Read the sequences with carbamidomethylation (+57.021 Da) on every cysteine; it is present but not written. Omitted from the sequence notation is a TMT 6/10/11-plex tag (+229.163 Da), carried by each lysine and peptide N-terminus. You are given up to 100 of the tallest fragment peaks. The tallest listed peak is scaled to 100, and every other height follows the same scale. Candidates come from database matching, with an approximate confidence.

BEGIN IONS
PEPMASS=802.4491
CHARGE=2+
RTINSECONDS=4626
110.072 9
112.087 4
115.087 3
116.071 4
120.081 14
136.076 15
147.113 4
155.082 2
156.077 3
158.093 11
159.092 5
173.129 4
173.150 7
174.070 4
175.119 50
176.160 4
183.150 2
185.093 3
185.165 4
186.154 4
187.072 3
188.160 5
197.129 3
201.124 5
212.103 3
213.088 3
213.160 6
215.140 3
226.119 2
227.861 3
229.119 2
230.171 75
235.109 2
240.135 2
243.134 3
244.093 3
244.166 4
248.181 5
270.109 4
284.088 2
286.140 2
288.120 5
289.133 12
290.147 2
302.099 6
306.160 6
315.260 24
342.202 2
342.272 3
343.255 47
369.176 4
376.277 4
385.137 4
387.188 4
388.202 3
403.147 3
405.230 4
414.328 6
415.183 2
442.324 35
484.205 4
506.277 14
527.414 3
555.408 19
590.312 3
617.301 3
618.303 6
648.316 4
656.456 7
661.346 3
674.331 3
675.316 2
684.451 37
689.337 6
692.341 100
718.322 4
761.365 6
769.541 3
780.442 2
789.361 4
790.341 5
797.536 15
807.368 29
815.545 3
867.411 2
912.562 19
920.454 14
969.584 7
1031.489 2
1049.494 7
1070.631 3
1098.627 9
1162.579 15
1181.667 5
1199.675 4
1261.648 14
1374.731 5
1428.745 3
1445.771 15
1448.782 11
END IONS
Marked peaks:
175.119	y1 +R
306.160	y2 +M
405.230	y3 +V
506.277	y4 +T
692.341	y6 +GE
807.368	y7 +D
920.454	y8 +L
1049.494	y9 +E
1162.579	y10 +L
1261.648	y11 +V
343.255	b1 +L
442.324	b2 +V
555.408	b3 +L
684.451	b4 +E
797.536	b5 +L
912.562	b6 +D
969.584	b7 +G
1098.627	b8 +E
1199.675	b9 +T
158.093	y1-NH3
289.133	y2-NH3
388.202	y3-NH3
674.331	y6-H2O
675.316	y6-NH3
789.361	y7-H2O
790.341	y7-NH3
1031.489	y9-H2O
1181.667	b9-H2O
315.260	a1
414.328	a2
527.414	a3
656.456	a4
769.541	a5
1070.631	a8
173.129	internal-TV-CO
185.165	internal-VL-CO
187.072	internal-GE
201.124	internal-TV
213.160	internal-VL
215.140	internal-LE-CO
229.119	internal-LD
243.134	internal-LE
270.109	internal-GET-H2O
284.088	internal-DGE-H2O
286.140	internal-LDG
288.120	internal-GET
302.099	internal-DGE
342.202	internal-VLE
387.188	internal-GETV
403.147	internal-DGET
415.183	internal-ELDG
112.087	Imm-R-NH3
230.171	cleaved tag
Call: LVLELDGETVMR
Probability: 0.99
Modifications: only the fixed ones
Formula: C67[13C]4H123N16[15N]O22S
Backbone bonds with an ion: 11 of 11
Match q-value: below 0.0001
From protein: Complex I-49kD (ND-49, Q9V4E0)
Species: Drosophila melanogaster
Residues whose order the peaks leave open: none

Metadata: Species of origin: Drosophila melanogaster. Experimental condition: extract: iPOND streptavidin pull-down of EdU-labelled nascent chromatin; multiplexed conditions: EdU pulse and thymidine chase replicates. The proteins had been digested by trypsin. Precursors were fragmented using HCD.